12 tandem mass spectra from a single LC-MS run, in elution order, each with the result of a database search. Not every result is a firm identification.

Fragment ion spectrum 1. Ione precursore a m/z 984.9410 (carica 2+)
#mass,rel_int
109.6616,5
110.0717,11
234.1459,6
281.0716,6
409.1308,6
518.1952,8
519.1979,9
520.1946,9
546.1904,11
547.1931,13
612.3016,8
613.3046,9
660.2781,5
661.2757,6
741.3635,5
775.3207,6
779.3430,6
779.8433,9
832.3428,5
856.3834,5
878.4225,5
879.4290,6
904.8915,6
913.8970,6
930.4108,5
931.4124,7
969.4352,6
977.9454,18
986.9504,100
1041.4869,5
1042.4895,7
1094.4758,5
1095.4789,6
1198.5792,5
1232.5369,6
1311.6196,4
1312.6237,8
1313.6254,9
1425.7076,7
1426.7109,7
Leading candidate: C(pyrocam)HAGHLNGVYHQGGTYSK
Match confidence: toss-up, 40%
Fragment matches: 110.07 [H immonium]; 234.15 [y2]; 281.07 [b2]; 409.13 [b4]; 518.20 [a5]; 546.19 [b5]; 612.30 [y6]

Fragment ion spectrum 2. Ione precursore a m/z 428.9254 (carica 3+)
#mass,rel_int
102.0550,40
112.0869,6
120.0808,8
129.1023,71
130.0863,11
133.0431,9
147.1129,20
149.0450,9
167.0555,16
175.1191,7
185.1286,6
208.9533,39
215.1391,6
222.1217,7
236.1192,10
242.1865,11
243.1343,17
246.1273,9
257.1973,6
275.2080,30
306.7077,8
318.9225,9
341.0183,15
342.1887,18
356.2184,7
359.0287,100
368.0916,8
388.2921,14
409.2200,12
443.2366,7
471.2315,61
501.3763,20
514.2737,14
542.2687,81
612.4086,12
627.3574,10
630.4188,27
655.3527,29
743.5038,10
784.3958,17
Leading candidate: (cam)-RQEALELIKK
Match confidence: likely, 70%
Fragment matches: 102.06 [E immonium]; 112.09 [R-NH3 immonium]; 129.10 [y1-H2O]; 130.09 [y1-NH3]; 147.11 [y1]; 185.13 [int AL]; 215.14 [int LE-CO]; 236.12 [b3 2+]; 242.19 [int IK]; 243.13 [int LE]; 257.20 [y2-H2O]; 275.21 [y2]; 306.71 [y5-H2O 2+]; 342.19 [b2]; 356.22 [int LEL]; 388.29 [y3]; 443.24 [a3]; 471.23 [b3]; 501.38 [y4]; 514.27 [a4]; 542.27 [b4]; 612.41 [y5-H2O]; 627.36 [a5]; 630.42 [y5]; 655.35 [b5]; 743.50 [y6]; 784.40 [b6]

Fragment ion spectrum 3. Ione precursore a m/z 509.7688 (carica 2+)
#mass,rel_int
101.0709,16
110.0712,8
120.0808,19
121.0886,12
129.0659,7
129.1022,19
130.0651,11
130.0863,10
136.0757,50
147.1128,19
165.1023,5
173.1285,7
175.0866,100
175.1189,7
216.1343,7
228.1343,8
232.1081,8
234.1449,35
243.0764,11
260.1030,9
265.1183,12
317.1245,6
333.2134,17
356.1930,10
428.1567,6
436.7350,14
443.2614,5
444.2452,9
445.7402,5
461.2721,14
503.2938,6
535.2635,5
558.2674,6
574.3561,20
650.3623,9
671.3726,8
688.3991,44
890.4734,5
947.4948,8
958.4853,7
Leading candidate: AGW(ox)NLQVSK
Match confidence: very likely, 90%
Fragment matches: 101.07 [a2]; 129.07 [b2]; 129.10 [y1-H2O]; 130.09 [y1-NH3]; 147.11 [y1]; 216.13 [y2-H2O]; 228.13 [int NL]; 232.11 [int GW(ox)-CO]; 234.14 [y2]; 260.10 [int GW(ox)]; 317.12 [int W(ox)N]; 333.21 [y3]; 356.19 [int NLQ]; 428.16 [b4-NH3]; 436.74 [y7-H2O 2+]; 443.26 [y4-H2O]; 444.25 [y4-NH3]; 445.74 [y7 2+]; 461.27 [y4]; 558.27 [b5]; 574.36 [y5]; 671.37 [y6-NH3]; 688.40 [y6]; 890.47 [y7]; 947.49 [y8]

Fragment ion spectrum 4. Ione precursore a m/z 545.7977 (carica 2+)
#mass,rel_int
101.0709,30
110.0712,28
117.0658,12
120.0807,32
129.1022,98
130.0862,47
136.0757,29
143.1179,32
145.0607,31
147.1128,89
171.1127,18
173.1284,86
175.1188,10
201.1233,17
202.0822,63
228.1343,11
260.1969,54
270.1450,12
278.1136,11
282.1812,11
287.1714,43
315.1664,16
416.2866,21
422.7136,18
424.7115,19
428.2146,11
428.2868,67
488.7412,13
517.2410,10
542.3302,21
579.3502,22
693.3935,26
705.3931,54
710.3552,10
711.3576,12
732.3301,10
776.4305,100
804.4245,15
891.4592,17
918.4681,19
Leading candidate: SLS(-h2o)QNYGVLK
Match confidence: very likely, 85%
Close rivals: S(-h2o)LSQNYGVLK [long shot, 5%]
The site of the modification is ambiguous.
Fragment matches, assuming the first: 101.07 [Q immonium]; 129.10 [y1-H2O]; 130.09 [y1-NH3]; 136.08 [Y immonium]; 147.11 [y1]; 173.13 [a2]; 201.12 [b2]; 260.20 [y2]; 270.15 [b3]; 416.29 [y4]; 579.35 [y5]; 693.39 [y6]; 732.33 [b7]; 804.42 [y7-NH3]

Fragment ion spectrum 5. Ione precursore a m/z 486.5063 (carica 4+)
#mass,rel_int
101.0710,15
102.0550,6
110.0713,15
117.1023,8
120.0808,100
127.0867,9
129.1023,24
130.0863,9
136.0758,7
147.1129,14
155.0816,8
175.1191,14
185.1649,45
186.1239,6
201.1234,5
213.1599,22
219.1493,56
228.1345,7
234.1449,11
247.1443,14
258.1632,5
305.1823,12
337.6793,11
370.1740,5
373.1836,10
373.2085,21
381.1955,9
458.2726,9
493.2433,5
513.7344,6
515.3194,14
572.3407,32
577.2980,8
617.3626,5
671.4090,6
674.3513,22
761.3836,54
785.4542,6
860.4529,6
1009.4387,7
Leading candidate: WPEPVFGRLVSPGFPEK picked at isotope +1
Match confidence: very likely, 90%
Fragment matches: 102.06 [E immonium]; 120.08 [F immonium]; 129.10 [y1-H2O]; 130.09 [y1-NH3]; 147.11 [y1]; 337.68 [y6 2+]; 373.21 [y3]; 381.20 [y7 2+]; 577.30 [y5]; 674.35 [y6]; 761.38 [y7]; 860.45 [y8]

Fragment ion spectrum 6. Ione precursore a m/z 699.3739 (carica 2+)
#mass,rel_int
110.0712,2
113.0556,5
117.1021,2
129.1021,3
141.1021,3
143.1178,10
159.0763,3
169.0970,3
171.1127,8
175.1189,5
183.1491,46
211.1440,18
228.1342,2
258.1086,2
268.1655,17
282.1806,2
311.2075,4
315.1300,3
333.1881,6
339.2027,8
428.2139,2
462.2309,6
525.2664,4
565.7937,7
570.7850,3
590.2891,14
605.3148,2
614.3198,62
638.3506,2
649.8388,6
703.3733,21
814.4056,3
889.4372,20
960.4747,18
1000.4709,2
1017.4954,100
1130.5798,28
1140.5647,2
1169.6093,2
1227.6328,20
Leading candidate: VAPLGAE(cam)LQESAR
Match confidence: likely, 75%
Fragment matches: 141.10 [int AP-CO]; 143.12 [a2]; 159.08 [int SA]; 169.10 [int AP]; 171.11 [b2]; 175.12 [y1]; 183.15 [int PL-CO]; 211.14 [int PL]; 258.11 [int AE(cam)]; 268.17 [b3]; 282.18 [int APL]; 315.13 [int GAE(cam)]; 333.19 [y3]; 339.20 [int APLG]; 428.21 [int E(cam)LQ]; 462.23 [y4]; 525.27 [int PLGAE(cam)]; 565.79 [y10 2+]; 590.29 [y5]; 605.31 [y11-H2O 2+]; 614.32 [y11 2+]; 638.35 [int PLGAE(cam)L]; 649.84 [y12 2+]; 703.37 [y6]; 889.44 [y7]; 960.47 [y8]; 1000.47 [y9-NH3]; 1017.50 [y9]; 1130.58 [y10]; 1227.63 [y11]

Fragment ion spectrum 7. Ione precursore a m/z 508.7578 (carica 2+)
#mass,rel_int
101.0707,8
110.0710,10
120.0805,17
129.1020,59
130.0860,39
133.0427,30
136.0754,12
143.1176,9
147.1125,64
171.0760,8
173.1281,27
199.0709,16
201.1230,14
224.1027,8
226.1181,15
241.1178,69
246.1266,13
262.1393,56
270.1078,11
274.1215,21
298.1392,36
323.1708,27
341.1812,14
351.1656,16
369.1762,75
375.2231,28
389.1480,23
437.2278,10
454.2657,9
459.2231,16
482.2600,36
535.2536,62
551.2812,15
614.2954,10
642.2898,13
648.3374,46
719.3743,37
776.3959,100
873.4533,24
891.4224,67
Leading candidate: (+26)-VDGALC(cam)LDK
Match confidence: very likely, 90%
Fragment matches: 129.10 [y1-H2O]; 130.09 [y1-NH3]; 133.04 [C(cam) immonium]; 147.11 [y1]; 241.12 [b2]; 246.13 [int LC(cam)-CO]; 262.14 [y2]; 274.12 [int LC(cam)]; 298.14 [b3]; 341.18 [a4]; 351.17 [b4-H2O]; 369.18 [b4]; 375.22 [y3]; 389.15 [int C(cam)LD]; 454.27 [a5]; 482.26 [b5]; 535.25 [y4]; 614.30 [a6]; 642.29 [b6]; 648.34 [y5]; 719.37 [y6]; 776.40 [y7]; 891.42 [y8]

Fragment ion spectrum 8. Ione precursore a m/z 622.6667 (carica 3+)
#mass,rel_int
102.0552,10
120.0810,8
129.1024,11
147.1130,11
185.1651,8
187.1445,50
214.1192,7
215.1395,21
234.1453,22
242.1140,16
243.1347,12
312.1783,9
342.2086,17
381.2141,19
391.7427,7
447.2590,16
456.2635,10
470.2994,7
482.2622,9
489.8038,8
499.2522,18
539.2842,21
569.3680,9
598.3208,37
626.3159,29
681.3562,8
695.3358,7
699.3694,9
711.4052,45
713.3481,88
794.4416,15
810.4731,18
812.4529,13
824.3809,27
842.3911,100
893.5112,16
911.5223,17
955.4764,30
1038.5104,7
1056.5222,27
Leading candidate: (+26)-SQKEVLVTIESSGTFSK
Match confidence: likely, 80%
Fragment matches: 102.06 [E immonium]; 120.08 [F immonium]; 129.10 [y1-H2O]; 147.11 [y1]; 187.14 [int TI-CO]; 214.12 [a2]; 215.14 [int TI]; 234.15 [y2]; 242.11 [b2]; 243.13 [int IE]; 381.21 [y3]; 447.26 [b8-H2O 2+]; 456.26 [b8 2+]; 470.30 [int KEVL]; 482.26 [y4]; 499.25 [b4]; 539.28 [y5]; 598.32 [b5]; 626.32 [y6]; 695.34 [y7-H2O]; 711.41 [b6]; 713.35 [y7]; 810.47 [b7]; 824.38 [y8-H2O]; 842.39 [y8]; 893.51 [b8-H2O]; 911.52 [b8]; 955.48 [y9]; 1038.51 [y10-H2O]; 1056.52 [y10]

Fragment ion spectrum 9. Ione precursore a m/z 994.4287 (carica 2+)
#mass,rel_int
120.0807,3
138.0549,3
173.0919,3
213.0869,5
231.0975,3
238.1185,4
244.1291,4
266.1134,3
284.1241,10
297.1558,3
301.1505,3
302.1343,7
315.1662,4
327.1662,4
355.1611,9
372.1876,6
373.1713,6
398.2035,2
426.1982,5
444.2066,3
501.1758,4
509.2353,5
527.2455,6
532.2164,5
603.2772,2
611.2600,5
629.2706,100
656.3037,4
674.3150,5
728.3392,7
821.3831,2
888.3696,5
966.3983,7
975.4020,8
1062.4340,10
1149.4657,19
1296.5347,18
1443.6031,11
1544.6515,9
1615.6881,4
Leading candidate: ETAAATFFSSSC(cam)VPC(cam)AD(-h2o)GK
Match confidence: very likely, 85%
Fragment matches: 120.08 [F immonium]; 173.09 [int TA]; 213.09 [b2-H2O]; 231.10 [b2]; 244.13 [int TAA]; 284.12 [b3-H2O]; 301.15 [y3]; 302.13 [b3]; 315.17 [int TAAA]; 355.16 [b4-H2O]; 372.19 [y4]; 373.17 [b4]; 426.20 [b5-H2O]; 444.21 [b5]; 527.25 [b6-H2O]; 532.22 [y5]; 611.26 [y6-H2O]; 629.27 [y6]; 674.32 [b7-H2O]; 728.34 [y7]; 821.38 [b8-H2O]; 888.37 [y8]; 975.40 [y9]; 1062.43 [y10]; 1149.47 [y11]; 1296.53 [y12]; 1443.60 [y13]; 1544.65 [y14]; 1615.69 [y15]

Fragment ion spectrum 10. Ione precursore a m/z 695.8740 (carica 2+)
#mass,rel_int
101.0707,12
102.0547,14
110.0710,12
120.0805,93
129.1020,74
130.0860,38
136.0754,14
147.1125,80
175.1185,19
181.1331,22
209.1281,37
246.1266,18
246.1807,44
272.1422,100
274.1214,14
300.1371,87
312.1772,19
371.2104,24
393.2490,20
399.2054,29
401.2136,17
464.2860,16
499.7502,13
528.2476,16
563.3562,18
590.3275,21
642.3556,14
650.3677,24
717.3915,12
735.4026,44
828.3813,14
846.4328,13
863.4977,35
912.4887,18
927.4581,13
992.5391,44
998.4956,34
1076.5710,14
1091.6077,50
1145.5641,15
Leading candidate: (+26)-C(cam)LVEKGDVAFVK
Match confidence: very likely, 85%
Fragment matches: 102.05 [E immonium]; 120.08 [F immonium]; 129.10 [y1-H2O]; 130.09 [y1-NH3]; 147.11 [y1]; 246.18 [y2]; 272.14 [a2]; 300.14 [b2]; 371.21 [a3]; 393.25 [y3]; 399.21 [b3]; 464.29 [y4]; 499.75 [b9 2+]; 528.25 [b4]; 563.36 [y5]; 717.39 [y7-H2O]; 735.40 [y7]; 863.50 [y8]; 927.46 [b8]; 992.54 [y9]; 998.50 [b9]; 1091.61 [y10]; 1145.56 [b10]

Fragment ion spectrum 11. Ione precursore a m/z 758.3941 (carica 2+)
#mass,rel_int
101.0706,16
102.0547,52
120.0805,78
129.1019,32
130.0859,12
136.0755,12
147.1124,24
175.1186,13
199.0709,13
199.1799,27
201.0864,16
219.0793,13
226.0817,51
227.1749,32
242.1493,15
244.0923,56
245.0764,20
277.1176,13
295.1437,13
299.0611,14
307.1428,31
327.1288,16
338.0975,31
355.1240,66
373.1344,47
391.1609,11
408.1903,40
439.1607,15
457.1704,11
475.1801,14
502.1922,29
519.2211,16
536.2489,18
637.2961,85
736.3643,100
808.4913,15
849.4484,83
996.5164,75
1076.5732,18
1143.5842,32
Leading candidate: ENKFFIVTQTC(cam)K picked at isotope +1
Match confidence: very likely, 90%
Fragment matches: 101.07 [Q immonium]; 102.05 [a1]; 120.08 [F immonium]; 129.10 [y1-H2O]; 130.09 [y1-NH3]; 147.11 [y1]; 226.08 [b2-H2O]; 244.09 [b2]; 295.14 [int FF]; 307.14 [y2]; 391.16 [y3-NH3]; 408.19 [y3]; 519.22 [y4-NH3]; 536.25 [y4]; 637.30 [y5]; 736.36 [y6]; 849.45 [y7]; 996.52 [y8]; 1143.58 [y9]

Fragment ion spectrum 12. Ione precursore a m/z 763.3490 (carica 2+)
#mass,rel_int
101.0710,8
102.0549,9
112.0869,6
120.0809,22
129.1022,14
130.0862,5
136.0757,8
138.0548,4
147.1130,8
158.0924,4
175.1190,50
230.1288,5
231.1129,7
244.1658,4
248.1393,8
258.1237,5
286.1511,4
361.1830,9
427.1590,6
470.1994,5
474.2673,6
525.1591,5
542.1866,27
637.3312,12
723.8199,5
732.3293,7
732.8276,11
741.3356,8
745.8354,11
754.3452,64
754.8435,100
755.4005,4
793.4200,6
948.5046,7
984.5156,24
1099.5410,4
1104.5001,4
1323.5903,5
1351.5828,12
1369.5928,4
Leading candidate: QFEDFTVYLGER + a sodium ion in place of a proton (+21.982 Da) (site open)
Match confidence: very likely, 90%
Fragment matches: 101.07 [a1]; 102.05 [E immonium]; 112.09 [R-NH3 immonium]; 120.08 [F immonium]; 136.08 [Y immonium]; 158.09 [y1-NH3]; 175.12 [y1]; 248.14 [a2]; 258.12 [b2-H2O]; 286.15 [y2-H2O]; 361.18 [y3]; 427.16 [b3]; 474.27 [y4]; 525.16 [b4-NH3]; 542.19 [b4]; 637.33 [y5]; 754.35 [precursor-H2O 2+]; 754.84 [precursor-NH3 2+]; 984.52 [y8]; 1099.54 [y9]; 1323.59 [a11]; 1351.58 [b11]

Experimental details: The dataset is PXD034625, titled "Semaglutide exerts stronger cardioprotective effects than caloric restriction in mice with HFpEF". The sample was taken from Mus musculus. Aged female mice were fed a high-fat diet with angiotensin II infusion to model HFpEF, then treated with semaglutide, vehicle or pair feeding, and compared with chow controls. Left ventricle and plasma proteomes were measured. The sample: material: blood plasma. The peptides come from proteins digested with trypsin. Fragmentation mode: HCD.